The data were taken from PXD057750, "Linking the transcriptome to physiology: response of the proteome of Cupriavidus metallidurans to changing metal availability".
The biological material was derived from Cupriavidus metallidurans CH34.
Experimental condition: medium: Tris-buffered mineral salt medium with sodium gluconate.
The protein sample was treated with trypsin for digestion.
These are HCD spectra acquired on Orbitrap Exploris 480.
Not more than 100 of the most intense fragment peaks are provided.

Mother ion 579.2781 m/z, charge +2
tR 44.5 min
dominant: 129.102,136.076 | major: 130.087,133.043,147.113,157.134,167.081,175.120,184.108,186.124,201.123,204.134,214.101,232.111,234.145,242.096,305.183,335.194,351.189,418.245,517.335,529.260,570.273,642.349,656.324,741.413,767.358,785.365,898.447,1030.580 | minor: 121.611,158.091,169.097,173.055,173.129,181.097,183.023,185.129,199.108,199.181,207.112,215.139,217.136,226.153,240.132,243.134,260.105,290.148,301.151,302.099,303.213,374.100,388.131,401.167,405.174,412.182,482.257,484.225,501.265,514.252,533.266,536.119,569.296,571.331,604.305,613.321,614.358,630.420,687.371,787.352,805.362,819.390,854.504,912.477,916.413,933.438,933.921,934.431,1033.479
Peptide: QMIESSFTSK 0.99
Mass error: -1.5 ppm
Backbone bonds with an ion: 8 of 9
Residues the ladder does not order: Q1-M2
Annotation: {"y1 +K": 147.113, "y2 +S": 234.145, "y3 +T": 335.194, "y4 +F": 482.257, "y5 +S": 569.296, "y6 +S": 656.324, "y7 +E": 785.365, "y8 +I": 898.447, "b2 +QM": 260.105, "y1-H2O": 129.102, "y1-NH3": 130.087, "y7-H2O": 767.358, "b2-H2O": 242.096, "b4-H2O": 484.225, "b7-H2O": 805.362, "a2": 232.111, "parent-H2O++": 570.273}
Likely co-fragmented peptide: KGDEVIVLTGK, 2+, precursor 579.84. Ions: b2 186.124, y2 204.134, b3 301.151, y3 305.183, y5 517.335, b5 529.260, y6 630.420, b6 642.349, b7 741.413, y10 1030.580